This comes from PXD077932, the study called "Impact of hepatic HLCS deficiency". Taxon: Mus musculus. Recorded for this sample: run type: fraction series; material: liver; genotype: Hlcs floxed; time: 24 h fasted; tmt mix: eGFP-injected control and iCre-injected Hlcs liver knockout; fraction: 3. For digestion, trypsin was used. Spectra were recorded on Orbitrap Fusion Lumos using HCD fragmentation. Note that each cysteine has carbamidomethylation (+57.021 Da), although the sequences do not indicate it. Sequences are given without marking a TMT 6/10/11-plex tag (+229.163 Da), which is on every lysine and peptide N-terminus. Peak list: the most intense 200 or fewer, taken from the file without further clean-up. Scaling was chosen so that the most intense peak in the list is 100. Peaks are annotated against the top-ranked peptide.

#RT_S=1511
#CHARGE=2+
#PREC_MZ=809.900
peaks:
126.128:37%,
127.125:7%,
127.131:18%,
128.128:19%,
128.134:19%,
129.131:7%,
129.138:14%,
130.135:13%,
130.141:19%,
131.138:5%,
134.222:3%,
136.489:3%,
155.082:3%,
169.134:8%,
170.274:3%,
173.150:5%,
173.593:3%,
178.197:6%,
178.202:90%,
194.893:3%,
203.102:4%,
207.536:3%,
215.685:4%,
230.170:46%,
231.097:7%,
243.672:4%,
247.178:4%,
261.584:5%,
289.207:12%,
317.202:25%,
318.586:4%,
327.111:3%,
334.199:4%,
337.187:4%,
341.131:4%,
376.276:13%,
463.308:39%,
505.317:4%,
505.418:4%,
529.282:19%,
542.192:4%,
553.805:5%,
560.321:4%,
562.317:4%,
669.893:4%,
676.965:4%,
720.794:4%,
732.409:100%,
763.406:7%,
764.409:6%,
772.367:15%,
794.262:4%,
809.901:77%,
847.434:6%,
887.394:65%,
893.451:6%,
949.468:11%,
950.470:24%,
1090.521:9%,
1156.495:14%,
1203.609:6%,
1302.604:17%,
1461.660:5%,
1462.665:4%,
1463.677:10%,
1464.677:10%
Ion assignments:
* 126.128 = tag reporter
* 127.125 = tag reporter
* 127.131 = tag reporter
* 128.128 = tag reporter
* 128.134 = tag reporter
* 129.131 = tag reporter
* 129.138 = tag reporter
* 130.135 = tag reporter
* 130.141 = tag reporter
* 131.138 = tag reporter
* 155.082 = internal PG
* 230.170 = intact tag
* 289.207 = a1
* 317.202 = b1
* 376.276 = y1
* 463.308 = y2
* 529.282 = b3
* 560.321 = y3-H2O
* 732.409 = y5
* 772.367 = b5
* 809.901 = precursor²⁺
* 847.434 = y6
* 887.394 = b6
* 1090.521 = y8
* 1156.495 = b9
* 1302.604 = y10
Interpretation: SPDNEDPGDSK
Assignment confidence: confident
Chemical formula: C61[13C]8H109N15[15N]2O27
Matched intensity: 67%
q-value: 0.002
From protein: Golgi phosphoprotein 3-like (Golph3l, Q8R088)
Residues: 32-42
Protein's organism: Mus musculus
Neutral mass: 1617.785 Da
Residues whose order the peaks leave open: P2-D3, N4-E5, P7-D9